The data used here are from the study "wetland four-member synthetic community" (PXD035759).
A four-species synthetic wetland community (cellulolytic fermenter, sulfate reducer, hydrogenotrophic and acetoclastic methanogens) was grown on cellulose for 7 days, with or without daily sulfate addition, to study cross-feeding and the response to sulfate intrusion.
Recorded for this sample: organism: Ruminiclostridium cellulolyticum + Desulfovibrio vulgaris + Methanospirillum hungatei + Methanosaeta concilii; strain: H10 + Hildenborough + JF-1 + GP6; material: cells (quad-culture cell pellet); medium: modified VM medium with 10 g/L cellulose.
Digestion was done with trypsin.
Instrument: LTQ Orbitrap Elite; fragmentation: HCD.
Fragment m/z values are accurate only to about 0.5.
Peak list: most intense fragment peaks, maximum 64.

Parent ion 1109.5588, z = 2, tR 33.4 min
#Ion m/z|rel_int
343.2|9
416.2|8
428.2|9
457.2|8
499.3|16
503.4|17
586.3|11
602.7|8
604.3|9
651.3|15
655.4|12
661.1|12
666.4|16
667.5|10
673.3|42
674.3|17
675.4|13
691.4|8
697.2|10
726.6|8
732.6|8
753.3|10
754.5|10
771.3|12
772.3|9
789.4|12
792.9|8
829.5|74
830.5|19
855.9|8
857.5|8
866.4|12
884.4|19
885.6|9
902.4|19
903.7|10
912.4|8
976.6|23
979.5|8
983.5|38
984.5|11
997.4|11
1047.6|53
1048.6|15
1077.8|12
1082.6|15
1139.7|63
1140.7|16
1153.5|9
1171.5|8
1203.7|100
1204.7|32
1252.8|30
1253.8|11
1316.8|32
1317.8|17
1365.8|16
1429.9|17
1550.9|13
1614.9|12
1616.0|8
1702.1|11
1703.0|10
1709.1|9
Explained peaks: {"b5-18": 428.2, "b6-18": 499.3, "y4": 503.4, "b7-18": 586.3, "y11(2+)": 602.7, "b7": 604.3, "y6": 732.6, "b9": 789.4, "y7": 829.5, "y7 iso1": 830.5, "b10-18": 884.4, "b10-18 iso1": 885.6, "b10": 902.4, "y8": 976.6, "y9": 1047.6, "y9 iso1": 1048.6, "b13": 1171.5, "y11": 1203.7, "y11 iso1": 1204.7, "y12": 1316.8, "y12 iso1": 1317.8, "y13": 1429.9, "y15": 1614.9, "y15 iso1": 1616.0, "y16": 1702.1, "y16 iso1": 1703.0}
Sequence: GTDTAASGQLIGVAM[Oxidation]PTQSLQR
Probability: 99%
Mods: oxidation on M15 | Molecular formula: C91H156N28O34S | Monoisotopic mass: 2217.1059 Da | Precursor error: -1.3 ppm | Bond coverage: 10 of 21 | Source protein: Putative solute-binding component of ABC transporter (Ccel_1987, B8I3J2) | Observed mass: 2217.103 Da